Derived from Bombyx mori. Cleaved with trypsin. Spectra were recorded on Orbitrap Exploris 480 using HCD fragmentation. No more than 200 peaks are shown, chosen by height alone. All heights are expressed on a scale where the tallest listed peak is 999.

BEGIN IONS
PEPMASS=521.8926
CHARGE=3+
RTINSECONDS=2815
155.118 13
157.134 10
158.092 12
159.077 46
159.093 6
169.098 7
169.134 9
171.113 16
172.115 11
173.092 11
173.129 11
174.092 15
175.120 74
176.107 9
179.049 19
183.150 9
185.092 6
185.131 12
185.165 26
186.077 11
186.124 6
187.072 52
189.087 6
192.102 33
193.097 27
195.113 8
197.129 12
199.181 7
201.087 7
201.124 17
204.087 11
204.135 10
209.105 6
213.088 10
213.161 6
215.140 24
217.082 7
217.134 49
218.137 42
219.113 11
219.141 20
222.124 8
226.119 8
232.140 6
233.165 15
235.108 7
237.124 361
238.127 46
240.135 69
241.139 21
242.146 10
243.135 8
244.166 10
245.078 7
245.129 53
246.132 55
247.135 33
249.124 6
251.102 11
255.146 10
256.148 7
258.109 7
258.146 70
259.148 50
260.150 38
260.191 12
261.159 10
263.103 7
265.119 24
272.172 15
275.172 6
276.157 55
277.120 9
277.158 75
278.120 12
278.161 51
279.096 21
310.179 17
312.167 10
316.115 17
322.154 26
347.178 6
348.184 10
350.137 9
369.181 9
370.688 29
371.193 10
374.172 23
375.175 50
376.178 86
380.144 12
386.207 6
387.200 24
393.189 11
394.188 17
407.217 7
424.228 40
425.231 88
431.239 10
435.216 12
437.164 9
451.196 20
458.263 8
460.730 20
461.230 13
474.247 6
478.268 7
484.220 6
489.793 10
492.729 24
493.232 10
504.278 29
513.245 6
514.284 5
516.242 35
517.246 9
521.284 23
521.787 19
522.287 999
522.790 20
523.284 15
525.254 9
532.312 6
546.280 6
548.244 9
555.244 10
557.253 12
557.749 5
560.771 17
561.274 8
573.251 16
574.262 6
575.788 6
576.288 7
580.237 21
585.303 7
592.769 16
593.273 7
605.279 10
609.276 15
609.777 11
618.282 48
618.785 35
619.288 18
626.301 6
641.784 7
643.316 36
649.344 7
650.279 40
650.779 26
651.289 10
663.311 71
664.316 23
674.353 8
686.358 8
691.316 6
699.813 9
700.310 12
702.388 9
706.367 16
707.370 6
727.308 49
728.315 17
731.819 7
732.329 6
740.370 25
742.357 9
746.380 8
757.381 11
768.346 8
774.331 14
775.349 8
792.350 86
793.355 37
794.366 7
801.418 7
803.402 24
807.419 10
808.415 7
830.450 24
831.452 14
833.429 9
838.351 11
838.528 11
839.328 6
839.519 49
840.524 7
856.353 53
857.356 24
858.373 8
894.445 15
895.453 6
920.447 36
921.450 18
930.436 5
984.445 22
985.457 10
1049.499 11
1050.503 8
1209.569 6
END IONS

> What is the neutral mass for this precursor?
1562.656 Da. Working: subtract the proton mass 1.00728 from the m/z, then multiply by 3.

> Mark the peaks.
175.120 -> y(1) +R, 322.154 -> y(2) +M[+15.9949], 451.196 -> y(3) +E, 580.237 -> y(4) +E, 727.308 -> y(5) +F, 856.353 -> y(6) +E, 492.729 -> y(7)++ +K, 557.253 -> y(8)++ +E, 592.769 -> y(9)++ +A, 650.279 -> y(10)++ +D, 731.819 -> y(11)++ +Y, 265.119 -> b(2) +TY, 380.144 -> b(3) +D, 984.445 -> b(8), 158.092 -> y(1)-NH3, 387.200 -> y(3)-CH4SO, 516.242 -> y(4)-CH4SO, 663.311 -> y(5)-CH4SO, 792.350 -> y(6)-CH4SO, 838.351 -> y(6)-H2O, 839.328 -> y(6)-NH3, 920.447 -> y(7)-CH4SO, 460.730 -> y(7)-CH4SO++, 484.220 -> y(7)-NH3++, 560.771 -> y(9)-CH4SO++, 618.282 -> y(10)-CH4SO++, 699.813 -> y(11)-CH4SO++, 548.244 -> b(9)-H2O++, 237.124 -> a(2), 316.115 -> int DAE, 350.137 -> int YDA, 238.127 -> a(2) isotope, 461.230 -> y(7)-CH4SO++ isotope, 493.232 -> y(7)++ isotope, 517.246 -> y(4)-CH4SO isotope, 557.749 -> y(8)++ isotope, 561.274 -> y(9)-CH4SO++ isotope, 593.273 -> y(9)++ isotope, 618.785 -> y(10)-CH4SO++ isotope, 619.288 -> y(10)-CH4SO++ 2nd isotope, 650.779 -> y(10)++ isotope, 664.316 -> y(5)-CH4SO isotope, 700.310 -> y(11)-CH4SO++ isotope, 728.315 -> y(5) isotope, 793.355 -> y(6)-CH4SO isotope, 794.366 -> y(6)-CH4SO 2nd isotope, 857.356 -> y(6) isotope, 921.450 -> y(7)-CH4SO isotope, 985.457 -> b(8) isotope

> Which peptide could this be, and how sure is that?
#1 TYDAEKEFEEM[+15.9949]R [almost certain]

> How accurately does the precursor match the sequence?
The computed m/z is 521.8926; the error is therefore +0.1 ppm.